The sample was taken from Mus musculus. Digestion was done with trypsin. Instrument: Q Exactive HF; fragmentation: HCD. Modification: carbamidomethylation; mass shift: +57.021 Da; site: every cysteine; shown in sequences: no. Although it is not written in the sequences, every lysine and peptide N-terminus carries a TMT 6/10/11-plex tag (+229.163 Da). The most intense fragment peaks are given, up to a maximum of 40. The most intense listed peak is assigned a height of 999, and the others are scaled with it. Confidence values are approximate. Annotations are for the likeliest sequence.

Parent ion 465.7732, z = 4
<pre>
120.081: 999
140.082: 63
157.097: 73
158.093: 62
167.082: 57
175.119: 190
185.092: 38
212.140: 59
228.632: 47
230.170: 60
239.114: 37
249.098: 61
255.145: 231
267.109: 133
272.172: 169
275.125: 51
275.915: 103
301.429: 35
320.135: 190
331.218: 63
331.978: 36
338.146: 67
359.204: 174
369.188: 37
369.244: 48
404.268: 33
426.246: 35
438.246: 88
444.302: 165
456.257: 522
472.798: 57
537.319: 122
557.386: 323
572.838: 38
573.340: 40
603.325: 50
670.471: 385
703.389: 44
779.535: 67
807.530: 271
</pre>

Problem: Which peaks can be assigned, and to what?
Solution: y1 +R at 175.119, y2 +P at 272.172, y3 +S at 359.204, y4 +P at 456.257, y4(2+) at 228.632, y5 +F at 603.325, b1 +T at 331.218, b2 +I at 444.302, b3 +I at 557.386, b4 +I at 670.471, b5 +H at 807.530, b5(2+) at 404.268, b6(2+) +H at 472.798, b7(2+) +E at 537.319, b8(2+) +A at 572.838, y1-17 at 158.093, y2-17 at 255.145, y4-18 at 438.246, a5 at 779.535, int PS-28 at 157.097, int PS-18 at 167.082, int PS at 185.092, int HE-28 at 239.114, int HE-18 at 249.098, int HE at 267.109, int HH at 275.125, int HEA-18 at 320.135, int HEA at 338.146, Imm-F at 120.081, intact tag at 230.170, b8(2+) 13C at 573.340

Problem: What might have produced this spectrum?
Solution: TIIIHHEAIFPSPR (confident)

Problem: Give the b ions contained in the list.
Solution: b1, b2, b3, b4, b5, b6, b7 and b8.

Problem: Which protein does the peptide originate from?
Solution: SLIT-ROBO Rho GTPase-activating protein 3 (Srgap3, Q812A2), residues 685 to 698.

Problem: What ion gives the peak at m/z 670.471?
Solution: The peak at m/z 670.471 comes from b4, that is, the first 4 residues (TIII), charge 1+.